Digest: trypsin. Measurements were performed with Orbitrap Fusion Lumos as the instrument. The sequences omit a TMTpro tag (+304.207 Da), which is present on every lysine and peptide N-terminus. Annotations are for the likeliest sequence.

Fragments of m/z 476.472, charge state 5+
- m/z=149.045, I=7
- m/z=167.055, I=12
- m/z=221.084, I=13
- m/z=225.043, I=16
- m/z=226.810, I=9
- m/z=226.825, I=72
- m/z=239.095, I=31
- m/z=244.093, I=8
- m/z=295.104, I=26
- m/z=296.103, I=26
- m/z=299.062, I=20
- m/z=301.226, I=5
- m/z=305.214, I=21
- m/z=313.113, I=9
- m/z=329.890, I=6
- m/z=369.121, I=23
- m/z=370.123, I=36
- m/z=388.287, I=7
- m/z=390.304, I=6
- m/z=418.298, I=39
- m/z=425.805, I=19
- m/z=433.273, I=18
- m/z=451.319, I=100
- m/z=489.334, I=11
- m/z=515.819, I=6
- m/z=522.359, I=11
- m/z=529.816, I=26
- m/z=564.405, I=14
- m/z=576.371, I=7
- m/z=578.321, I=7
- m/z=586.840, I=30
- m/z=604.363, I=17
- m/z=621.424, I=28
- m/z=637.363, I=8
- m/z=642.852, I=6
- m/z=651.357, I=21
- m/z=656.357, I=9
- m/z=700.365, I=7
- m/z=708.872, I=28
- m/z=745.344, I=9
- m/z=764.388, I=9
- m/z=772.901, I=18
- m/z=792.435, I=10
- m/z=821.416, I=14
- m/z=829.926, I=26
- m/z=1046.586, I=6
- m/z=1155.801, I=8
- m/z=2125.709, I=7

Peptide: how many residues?
Its length is 16 residues.

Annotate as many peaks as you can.
451.319 y1, 564.405 y2, 621.424 y3, 418.298 b1, 489.334 b2, 604.363 b3, 529.816 b7^2, 586.840 b8^2, 651.357 b9^2, 708.872 b10^2, 772.901 b11^2, 829.926 b12^2, 578.321 b8-NH3^2, 642.852 b9-NH3^2, 700.365 b10-NH3^2, 764.388 b11-NH3^2, 821.416 b12-NH3^2, 390.304 a1, 576.371 a3, 244.093 internal NE, 305.214 cleaved tag

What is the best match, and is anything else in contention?
LADLRGQNEDQNVGIK - 99%